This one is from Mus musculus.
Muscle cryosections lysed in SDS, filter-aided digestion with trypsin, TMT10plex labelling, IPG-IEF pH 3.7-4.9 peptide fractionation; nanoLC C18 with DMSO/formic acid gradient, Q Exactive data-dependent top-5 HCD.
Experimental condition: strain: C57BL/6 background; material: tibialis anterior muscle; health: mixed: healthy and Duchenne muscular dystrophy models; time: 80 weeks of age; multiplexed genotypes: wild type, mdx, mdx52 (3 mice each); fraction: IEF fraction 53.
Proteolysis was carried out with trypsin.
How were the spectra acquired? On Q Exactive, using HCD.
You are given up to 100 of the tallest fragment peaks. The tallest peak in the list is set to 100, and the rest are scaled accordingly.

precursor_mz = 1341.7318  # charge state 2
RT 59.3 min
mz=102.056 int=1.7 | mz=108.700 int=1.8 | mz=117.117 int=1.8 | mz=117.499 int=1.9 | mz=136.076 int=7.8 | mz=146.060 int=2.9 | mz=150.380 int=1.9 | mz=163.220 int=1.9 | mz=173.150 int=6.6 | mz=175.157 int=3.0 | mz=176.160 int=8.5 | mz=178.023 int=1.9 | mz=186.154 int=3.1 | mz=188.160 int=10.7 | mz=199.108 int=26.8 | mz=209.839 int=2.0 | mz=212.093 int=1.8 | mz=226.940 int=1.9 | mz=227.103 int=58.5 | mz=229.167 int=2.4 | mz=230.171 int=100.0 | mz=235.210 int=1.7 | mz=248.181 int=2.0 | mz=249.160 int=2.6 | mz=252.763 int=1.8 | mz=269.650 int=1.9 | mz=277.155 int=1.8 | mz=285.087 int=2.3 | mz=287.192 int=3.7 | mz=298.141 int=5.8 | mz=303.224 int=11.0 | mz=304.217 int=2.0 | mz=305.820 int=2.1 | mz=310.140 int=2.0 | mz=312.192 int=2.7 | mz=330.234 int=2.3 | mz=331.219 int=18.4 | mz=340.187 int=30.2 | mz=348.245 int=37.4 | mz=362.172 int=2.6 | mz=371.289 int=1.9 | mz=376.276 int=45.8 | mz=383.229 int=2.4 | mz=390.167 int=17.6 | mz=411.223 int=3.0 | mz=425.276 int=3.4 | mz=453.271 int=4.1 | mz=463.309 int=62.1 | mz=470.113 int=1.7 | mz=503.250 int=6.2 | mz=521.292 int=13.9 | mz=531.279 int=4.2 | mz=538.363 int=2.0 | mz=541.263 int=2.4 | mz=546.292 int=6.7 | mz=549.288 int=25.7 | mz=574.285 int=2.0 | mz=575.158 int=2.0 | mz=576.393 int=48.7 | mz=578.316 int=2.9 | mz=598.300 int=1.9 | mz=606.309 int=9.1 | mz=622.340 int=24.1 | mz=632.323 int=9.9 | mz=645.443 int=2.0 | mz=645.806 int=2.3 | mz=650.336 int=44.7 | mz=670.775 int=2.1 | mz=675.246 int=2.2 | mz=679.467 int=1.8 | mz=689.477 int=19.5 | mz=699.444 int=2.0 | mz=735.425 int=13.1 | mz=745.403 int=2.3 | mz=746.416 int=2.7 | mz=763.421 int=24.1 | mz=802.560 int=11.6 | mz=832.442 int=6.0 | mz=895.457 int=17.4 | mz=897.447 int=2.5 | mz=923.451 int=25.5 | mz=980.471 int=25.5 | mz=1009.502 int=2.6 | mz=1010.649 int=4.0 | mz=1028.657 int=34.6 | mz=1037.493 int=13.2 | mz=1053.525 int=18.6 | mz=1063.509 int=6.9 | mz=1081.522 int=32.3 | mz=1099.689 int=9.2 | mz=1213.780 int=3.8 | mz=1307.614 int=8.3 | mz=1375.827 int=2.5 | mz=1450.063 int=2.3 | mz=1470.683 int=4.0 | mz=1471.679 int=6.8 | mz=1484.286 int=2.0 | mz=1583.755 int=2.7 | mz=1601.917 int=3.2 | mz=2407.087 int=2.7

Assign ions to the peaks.
376.28 y1+ +K[+229.1629] | 463.31 y2+ +S | 576.39 y3+ +L | 689.48 y4+ +I | 802.56 y5+ +I | 1028.66 y7+ +PE | 1099.69 y8+ +A | 331.22 b1+ +[+229.1629]-T | 549.29 b2+ +W[+31.9898] | 650.34 b3+ +T | 763.42 b4+ +L | 923.45 b5+ +C[+57.0215] | 980.47 b6+ +G | 1081.52 b7+ +T | 1307.61 b9+ +PE | 1470.68 b10+ +Y | 1583.76 b11+ +L | 1010.65 y7-H2O+ | 531.28 b2-H2O+ | 632.32 b3-H2O+ | 745.40 b4-H2O+ | 1063.51 b7-H2O+ | 303.22 a1+ | 521.29 a2+ | 622.34 a3+ | 735.43 a4+ | 895.46 a5+ | 1053.53 a7+ | 199.11 internal TP | 227.10 internal PE | 249.16 internal YL-CO | 277.16 internal YL | 298.14 internal APE | 340.19 internal PEI | 390.17 internal PEY | 411.22 internal LAPE | 453.27 internal PEII | 503.25 internal PEYL | 574.29 internal PEYLA | 102.06 imm E | 136.08 imm Y | 230.17 cleaved tag | 1471.68 b10+ M+1

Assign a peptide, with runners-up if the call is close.
[+229.1629]-TW[+31.9898]TLC[+57.0215]GTPEYLAPEIILSK[+229.1629]
Probability correct: 90%

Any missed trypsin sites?
Missed sites: 0.

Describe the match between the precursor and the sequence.
Using the theoretical m/z of 1341.7269, one obtains an error of +3.7 ppm.

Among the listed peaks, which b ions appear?
b1, b2, b3, b4, b5, b6, b7, b9, b10 and b11.

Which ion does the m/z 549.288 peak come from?
The signal at m/z 549.288 corresponds to b2+, namely the first 2 residues (TW), charge 1+.